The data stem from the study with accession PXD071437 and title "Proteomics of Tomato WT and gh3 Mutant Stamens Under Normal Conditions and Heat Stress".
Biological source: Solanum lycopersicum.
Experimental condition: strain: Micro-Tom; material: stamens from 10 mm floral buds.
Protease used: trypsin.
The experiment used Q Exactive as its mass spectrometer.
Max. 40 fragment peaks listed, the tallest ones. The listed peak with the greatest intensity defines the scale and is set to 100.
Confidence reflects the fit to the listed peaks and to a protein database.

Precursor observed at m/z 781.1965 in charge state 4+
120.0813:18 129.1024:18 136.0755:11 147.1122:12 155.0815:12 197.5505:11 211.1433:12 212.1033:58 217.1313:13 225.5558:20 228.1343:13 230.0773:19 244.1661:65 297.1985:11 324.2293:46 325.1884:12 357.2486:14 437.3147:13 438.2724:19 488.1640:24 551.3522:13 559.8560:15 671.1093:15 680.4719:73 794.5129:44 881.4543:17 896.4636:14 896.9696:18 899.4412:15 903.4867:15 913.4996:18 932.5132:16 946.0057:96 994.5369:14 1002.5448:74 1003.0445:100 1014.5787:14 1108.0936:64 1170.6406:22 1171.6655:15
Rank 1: NDEELGKLLSGVTIAHGGVLPNINPILLPK
Probability: 90%
Mods: none; Theoretical neutral mass: 3120.7547 Da; Share of listed intensity explained: 78%; Cleavages seen: 12 of 29; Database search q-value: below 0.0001; Protein: Histone H2A (LOC101265669, A0A3Q7ITW6); Location: 93-122; Protein's organism: Solanum lycopersicum; Measured neutral mass: 3120.757 Da; Order not shown by the fragments: N1-D2, L5-L8, L9-G18, P21-N22, P25-L27
Fragment annotation: 129.1024 = y_1-H2O; 147.1122 = y_1; 211.1433 = internal LP; 212.1033 = internal PN; 228.1343 = internal NI; 230.0773 = b_2; 244.1661 = y_2; 324.2293 = internal PIL; 325.1884 = internal LPN; 357.2486 = y_3; 437.3147 = internal PILL; 438.2724 = internal LPNI; 488.1640 = b_4; 559.8560 = y_10++; 680.4719 = y_6; 794.5129 = y_7; 896.4636 = b_18++; 896.9696 = b_18++ iso1; 899.4412 = b_8; 946.0057 = b_19++; 994.5369 = b_9-H2O; 1002.5448 = b_20++; 1003.0445 = b_20++ iso1; 1108.0936 = b_22++